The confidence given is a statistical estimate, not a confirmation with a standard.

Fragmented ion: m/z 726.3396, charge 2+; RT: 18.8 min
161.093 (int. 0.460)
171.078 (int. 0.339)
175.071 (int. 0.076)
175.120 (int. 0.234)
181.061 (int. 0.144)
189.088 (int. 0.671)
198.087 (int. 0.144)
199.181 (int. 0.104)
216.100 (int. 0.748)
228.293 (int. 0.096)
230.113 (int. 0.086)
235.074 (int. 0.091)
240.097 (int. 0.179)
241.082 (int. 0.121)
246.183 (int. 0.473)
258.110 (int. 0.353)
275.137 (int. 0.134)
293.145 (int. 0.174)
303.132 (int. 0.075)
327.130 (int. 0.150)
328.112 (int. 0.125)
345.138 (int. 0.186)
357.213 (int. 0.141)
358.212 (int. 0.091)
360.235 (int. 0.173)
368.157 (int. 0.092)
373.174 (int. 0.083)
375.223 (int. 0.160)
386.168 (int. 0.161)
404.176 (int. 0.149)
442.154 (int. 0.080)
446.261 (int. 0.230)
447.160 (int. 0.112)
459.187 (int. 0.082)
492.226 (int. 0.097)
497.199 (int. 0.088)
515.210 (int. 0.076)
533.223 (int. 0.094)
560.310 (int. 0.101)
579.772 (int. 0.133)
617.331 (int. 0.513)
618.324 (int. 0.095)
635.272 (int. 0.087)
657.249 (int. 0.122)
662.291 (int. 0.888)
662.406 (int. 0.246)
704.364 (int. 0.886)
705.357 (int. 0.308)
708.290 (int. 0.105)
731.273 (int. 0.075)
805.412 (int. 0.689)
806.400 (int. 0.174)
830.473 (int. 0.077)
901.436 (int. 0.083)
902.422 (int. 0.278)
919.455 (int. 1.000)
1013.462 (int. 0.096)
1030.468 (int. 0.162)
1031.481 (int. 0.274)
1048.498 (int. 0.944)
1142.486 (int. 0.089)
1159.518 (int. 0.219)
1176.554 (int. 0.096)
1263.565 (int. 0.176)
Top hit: TSSQENTSGNAEVK [0.99]
Modifications: none; Molecular formula: C56H94N18O27; Calculated mass: 1450.6536 Da; Error: +7.6 ppm; Share of listed intensity explained: 64%; Bonds covered: 11 of 13; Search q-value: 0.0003; Protein's organism: Bombyx mori; Order not shown by the fragments: T1-S2, V13-K14
Peak labels:
161.093 (int. 0.460) = a2+
171.078 (int. 0.339) = b2-H2O+
175.071 (int. 0.076) = internal SS
175.120 (int. 0.234) = n/a
181.061 (int. 0.144) = n/a
189.088 (int. 0.671) = b2+
198.087 (int. 0.144) = internal SQ-H2O
199.181 (int. 0.104) = n/a
216.100 (int. 0.748) = internal SQ
228.293 (int. 0.096) = n/a
230.113 (int. 0.086) = n/a
235.074 (int. 0.091) = n/a
240.097 (int. 0.179) = n/a
241.082 (int. 0.121) = n/a
246.183 (int. 0.473) = y2+
258.110 (int. 0.353) = b3-H2O+
275.137 (int. 0.134) = n/a
293.145 (int. 0.174) = n/a
303.132 (int. 0.075) = internal SSQ
327.130 (int. 0.150) = n/a
328.112 (int. 0.125) = n/a
345.138 (int. 0.186) = n/a
357.213 (int. 0.141) = y3-H2O+
358.212 (int. 0.091) = n/a
360.235 (int. 0.173) = n/a
368.157 (int. 0.092) = n/a
373.174 (int. 0.083) = n/a
375.223 (int. 0.160) = y3+
386.168 (int. 0.161) = b4-H2O+
404.176 (int. 0.149) = b4+
442.154 (int. 0.080) = n/a
446.261 (int. 0.230) = y4+
447.160 (int. 0.112) = n/a
459.187 (int. 0.082) = internal SQEN
492.226 (int. 0.097) = n/a
497.199 (int. 0.088) = n/a
515.210 (int. 0.076) = b5-H2O+
533.223 (int. 0.094) = b5+
560.310 (int. 0.101) = y5+
579.772 (int. 0.133) = y11-H2O++
617.331 (int. 0.513) = y6+
618.324 (int. 0.095) = n/a
635.272 (int. 0.087) = n/a
657.249 (int. 0.122) = n/a
662.291 (int. 0.888) = n/a
662.406 (int. 0.246) = n/a
704.364 (int. 0.886) = y7+
705.357 (int. 0.308) = n/a
708.290 (int. 0.105) = n/a
731.273 (int. 0.075) = n/a
805.412 (int. 0.689) = y8+
806.400 (int. 0.174) = n/a
830.473 (int. 0.077) = n/a
901.436 (int. 0.083) = y9-H2O+
902.422 (int. 0.278) = y9-NH3+
919.455 (int. 1.000) = y9+
1013.462 (int. 0.096) = n/a
1030.468 (int. 0.162) = n/a
1031.481 (int. 0.274) = y10-NH3+
1048.498 (int. 0.944) = y10+
1142.486 (int. 0.089) = n/a
1159.518 (int. 0.219) = y11-NH3+
1176.554 (int. 0.096) = y11+
1263.565 (int. 0.176) = n/a

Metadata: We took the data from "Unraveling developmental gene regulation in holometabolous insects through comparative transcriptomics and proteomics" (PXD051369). This one is from Bombyx mori. Sample details: material: whole animal; time: egg, freshly laid (white); stage: egg. The protease used was trypsin. Spectra were recorded on Orbitrap Exploris 480 using HCD fragmentation.